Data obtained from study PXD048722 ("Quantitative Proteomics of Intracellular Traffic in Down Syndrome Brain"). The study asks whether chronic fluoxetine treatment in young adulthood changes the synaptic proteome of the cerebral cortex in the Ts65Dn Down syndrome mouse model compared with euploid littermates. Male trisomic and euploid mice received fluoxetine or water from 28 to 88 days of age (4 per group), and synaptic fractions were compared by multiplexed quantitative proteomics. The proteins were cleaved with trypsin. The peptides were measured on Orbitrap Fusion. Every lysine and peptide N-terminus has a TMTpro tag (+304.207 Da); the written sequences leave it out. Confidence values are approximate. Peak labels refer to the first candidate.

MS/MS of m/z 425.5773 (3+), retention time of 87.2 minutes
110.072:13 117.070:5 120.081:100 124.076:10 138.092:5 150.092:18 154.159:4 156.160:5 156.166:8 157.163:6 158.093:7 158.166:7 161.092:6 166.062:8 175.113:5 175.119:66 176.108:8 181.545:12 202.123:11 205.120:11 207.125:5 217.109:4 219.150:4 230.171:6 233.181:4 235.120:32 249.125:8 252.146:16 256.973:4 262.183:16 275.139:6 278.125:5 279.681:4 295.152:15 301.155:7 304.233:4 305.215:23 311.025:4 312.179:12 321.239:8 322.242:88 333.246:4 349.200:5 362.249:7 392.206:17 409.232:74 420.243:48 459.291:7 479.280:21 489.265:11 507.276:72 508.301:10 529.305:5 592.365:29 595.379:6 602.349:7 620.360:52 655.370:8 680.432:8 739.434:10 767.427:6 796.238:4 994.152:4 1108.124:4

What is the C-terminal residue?
It is arginine (R).

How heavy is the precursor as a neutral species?
In daltons, 1273.710, from (m/z − 1.00728) × 3.

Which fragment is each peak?
175.119: y1 +R, 312.179: y2 +H, 409.232: y3 +P, 205.120: y3++, 508.301: y4 +V, 655.370: y5 +F, 420.243: b1 +D, 507.276: b2 +S, 620.360: b3 +L, 767.427: b4 +F, 158.093: y1-NH3, 295.152: y2-NH3, 392.206: y3-NH3, 489.265: b2-H2O, 602.349: b3-H2O, 479.280: a2, 592.365: a3, 739.434: a4, 207.125: int PH-CO, 235.120: int PH, 110.072: imm H, 120.081: imm F, 305.215: whole tag

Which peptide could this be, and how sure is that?
DSLFVPHR, near certain, 99%

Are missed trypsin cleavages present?
Missed cleavages: none.

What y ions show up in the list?
y1, y2, y3, y4 and y5.

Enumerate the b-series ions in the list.
b1, b2, b3 and b4.